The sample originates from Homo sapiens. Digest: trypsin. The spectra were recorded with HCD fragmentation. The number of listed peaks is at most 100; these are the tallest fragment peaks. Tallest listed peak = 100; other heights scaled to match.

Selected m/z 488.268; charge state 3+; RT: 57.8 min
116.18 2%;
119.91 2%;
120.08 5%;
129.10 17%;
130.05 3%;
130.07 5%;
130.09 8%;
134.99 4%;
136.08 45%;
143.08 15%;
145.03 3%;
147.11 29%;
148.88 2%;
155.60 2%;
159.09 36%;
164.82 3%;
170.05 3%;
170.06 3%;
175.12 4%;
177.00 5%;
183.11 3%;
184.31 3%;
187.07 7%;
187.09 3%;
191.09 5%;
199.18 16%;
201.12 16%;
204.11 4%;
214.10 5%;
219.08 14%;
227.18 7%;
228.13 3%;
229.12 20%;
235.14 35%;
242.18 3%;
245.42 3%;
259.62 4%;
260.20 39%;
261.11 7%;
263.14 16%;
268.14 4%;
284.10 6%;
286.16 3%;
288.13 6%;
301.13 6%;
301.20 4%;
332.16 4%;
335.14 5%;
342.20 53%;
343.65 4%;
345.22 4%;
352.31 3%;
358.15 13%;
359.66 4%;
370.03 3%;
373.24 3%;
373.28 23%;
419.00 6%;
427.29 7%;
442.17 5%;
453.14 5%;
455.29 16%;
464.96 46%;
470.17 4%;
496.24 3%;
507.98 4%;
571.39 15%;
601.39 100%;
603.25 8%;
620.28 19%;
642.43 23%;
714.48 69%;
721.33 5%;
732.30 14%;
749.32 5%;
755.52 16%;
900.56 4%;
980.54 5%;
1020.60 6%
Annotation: 129.10 -> y1-H2O | 130.09 -> y1-NH3 | 136.08 -> immonium Y | 147.11 -> y1 | 159.09 -> immonium W | 187.07 -> internal GE | 199.18 -> internal LL-CO | 201.12 -> internal LD-CO | 227.18 -> internal LL | 229.12 -> internal LD | 235.14 -> a2 | 242.18 -> y2-H2O | 260.20 -> y2 | 263.14 -> b2 | 286.16 -> internal VW | 301.13 -> internal WN | 301.20 -> y5^2 | 342.20 -> internal LLD | 358.15 -> internal WNG | 373.28 -> y3 | 455.29 -> internal LLDI | 601.39 -> y5 | 603.25 -> b5-NH3 | 620.28 -> b5 | 714.48 -> y6 | 732.30 -> b6-NH3
Candidates:
  YVWNGELLDIIK | 0.99
Molecular formula: C70H107N15O19
Calculated mass: 1461.7868 Da
Intensity explained: 66%
Bond coverage: 7 of 11
Residues whose order the peaks leave open: Y1-V2, W3-G5, L8-D9